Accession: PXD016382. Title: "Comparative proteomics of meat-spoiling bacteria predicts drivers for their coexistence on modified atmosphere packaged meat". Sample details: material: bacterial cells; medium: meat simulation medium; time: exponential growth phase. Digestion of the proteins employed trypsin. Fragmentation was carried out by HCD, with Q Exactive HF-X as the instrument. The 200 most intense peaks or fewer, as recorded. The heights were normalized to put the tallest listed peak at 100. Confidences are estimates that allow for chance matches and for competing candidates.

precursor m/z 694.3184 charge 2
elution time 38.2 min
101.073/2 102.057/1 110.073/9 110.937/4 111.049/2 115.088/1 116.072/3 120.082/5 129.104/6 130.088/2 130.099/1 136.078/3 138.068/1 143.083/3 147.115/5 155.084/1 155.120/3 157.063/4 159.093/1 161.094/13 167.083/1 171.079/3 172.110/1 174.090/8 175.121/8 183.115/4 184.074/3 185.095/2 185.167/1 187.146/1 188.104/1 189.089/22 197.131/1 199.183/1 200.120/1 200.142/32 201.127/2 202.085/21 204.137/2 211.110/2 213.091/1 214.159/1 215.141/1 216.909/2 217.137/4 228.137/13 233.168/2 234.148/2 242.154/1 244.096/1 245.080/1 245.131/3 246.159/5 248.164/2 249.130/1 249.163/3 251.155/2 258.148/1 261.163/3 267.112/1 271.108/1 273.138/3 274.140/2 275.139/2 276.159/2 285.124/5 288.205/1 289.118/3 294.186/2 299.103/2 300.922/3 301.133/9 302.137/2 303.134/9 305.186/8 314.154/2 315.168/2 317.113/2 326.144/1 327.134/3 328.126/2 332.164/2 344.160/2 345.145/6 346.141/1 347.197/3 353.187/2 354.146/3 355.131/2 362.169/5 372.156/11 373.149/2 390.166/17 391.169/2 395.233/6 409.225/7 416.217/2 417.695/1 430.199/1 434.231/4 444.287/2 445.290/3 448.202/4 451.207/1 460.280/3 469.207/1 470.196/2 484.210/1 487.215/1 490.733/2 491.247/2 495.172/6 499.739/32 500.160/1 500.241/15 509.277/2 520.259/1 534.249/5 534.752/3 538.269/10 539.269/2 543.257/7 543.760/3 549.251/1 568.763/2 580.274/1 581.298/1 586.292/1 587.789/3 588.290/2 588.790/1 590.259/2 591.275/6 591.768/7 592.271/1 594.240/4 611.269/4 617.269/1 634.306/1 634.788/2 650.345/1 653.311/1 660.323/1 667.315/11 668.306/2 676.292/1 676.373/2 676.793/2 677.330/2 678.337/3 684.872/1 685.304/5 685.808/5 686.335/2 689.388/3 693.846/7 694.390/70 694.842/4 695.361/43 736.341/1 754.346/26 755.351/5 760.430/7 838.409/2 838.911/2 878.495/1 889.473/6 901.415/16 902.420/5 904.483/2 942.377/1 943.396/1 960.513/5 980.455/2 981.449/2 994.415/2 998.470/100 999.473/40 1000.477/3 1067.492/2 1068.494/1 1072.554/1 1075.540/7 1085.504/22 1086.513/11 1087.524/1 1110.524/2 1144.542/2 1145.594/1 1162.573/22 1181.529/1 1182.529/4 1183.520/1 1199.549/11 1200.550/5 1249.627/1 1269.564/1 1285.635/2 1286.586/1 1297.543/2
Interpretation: TSNSPFSEEYAR (99%)
Modified residues: none
Molecular formula: C59H86N16O23
Share of listed intensity explained: 52%
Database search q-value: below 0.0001
Neutral mass: 1386.622 Da
Peaks accounted for: [(998.470, "y8"), (999.473, "y8 isotope"), (499.739, "y8++"), (754.346, "y6"), (1085.504, "y9"), (189.089, "b2"), (202.085, "int SN"), (390.166, "b4"), (901.415, "y7"), (500.241, "y8++ isotope"), (161.094, "a2"), (1199.549, "y10"), (667.315, "y5"), (1086.513, "y9 isotope"), (372.156, "b4-H2O"), (538.269, "y4"), (303.134, "b3"), (174.090, "int SN-CO"), (175.121, "y1"), (409.225, "y3"), (543.257, "y9++"), (591.768, "y10-NH3++"), (591.275, "y10-H2O++"), (755.351, "y6 isotope"), (1200.550, "y10 isotope"), (120.082, "Imm-F"), (285.124, "b3-H2O"), (362.169, "a4"), (902.420, "y7 isotope"), (246.159, "y2"), (534.249, "y9-H2O++"), (217.137, "int PF-CO"), (1182.529, "y10-NH3"), (136.078, "Imm-Y"), (289.118, "int SNS"), (543.760, "y9++ isotope"), (1000.477, "y8 2nd isotope"), (245.131, "int PF"), (184.074, "int SN-H2O"), (534.752, "y9-H2O++ isotope"), (171.079, "b2-H2O"), (391.169, "b4 isotope"), (981.449, "y8-NH3"), (332.164, "int SPF"), (1067.492, "y9-H2O"), (490.733, "y8-H2O++"), (980.455, "y8-H2O"), (314.154, "int SPF-H2O"), (185.095, "int SP"), (539.269, "y4 isotope"), (634.788, "y11-H2O++"), (470.196, "b5-NH3"), (275.139, "a3"), (1068.494, "y9-H2O isotope"), (1087.524, "y9 2nd isotope"), (1286.586, "y11"), (469.207, "b5-H2O"), (617.269, "b6-NH3"), (451.207, "y7++"), (271.108, "int SNS-H2O"), (1269.564, "y11-NH3"), (102.057, "Imm-E"), (167.083, "int SP-H2O"), (1181.529, "y10-H2O"), (592.271, "y10-NH3++ isotope"), (520.259, "y4-H2O"), (736.341, "y6-H2O")]